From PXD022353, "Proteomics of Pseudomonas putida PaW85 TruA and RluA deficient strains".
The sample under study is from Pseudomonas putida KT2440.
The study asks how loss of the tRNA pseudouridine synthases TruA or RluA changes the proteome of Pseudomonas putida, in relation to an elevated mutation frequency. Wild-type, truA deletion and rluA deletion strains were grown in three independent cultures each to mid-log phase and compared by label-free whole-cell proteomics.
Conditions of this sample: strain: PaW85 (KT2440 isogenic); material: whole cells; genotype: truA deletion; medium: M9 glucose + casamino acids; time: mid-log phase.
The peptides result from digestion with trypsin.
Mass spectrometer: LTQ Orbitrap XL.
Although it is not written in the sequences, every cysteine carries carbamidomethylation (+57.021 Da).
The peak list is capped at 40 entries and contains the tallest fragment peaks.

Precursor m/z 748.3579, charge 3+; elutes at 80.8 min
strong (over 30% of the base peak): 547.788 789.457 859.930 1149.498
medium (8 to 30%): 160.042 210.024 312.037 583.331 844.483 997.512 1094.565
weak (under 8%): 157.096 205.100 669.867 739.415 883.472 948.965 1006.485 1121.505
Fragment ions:
583.331 y5+
883.472 y9+
997.512 y10+
1094.565 y11+
547.788 y11++
948.965 y18++
1149.498 b10+
205.100 a2+
1121.505 a10+
Peptide call: TMNPDREYAAPNGGSVTLHGR
Confidence: fairly confident, 90%
Other contenders: nothing close
Elemental formula: C93H147N31O32S | Monoisotopic mass: 2242.0549 Da | Precursor error: -1.4 ppm | Bond coverage: 5 of 20 | Protein's organism: Pseudomonas putida | Order taken from the database: T1-N3, P4-A10, G13-V16, T17-R21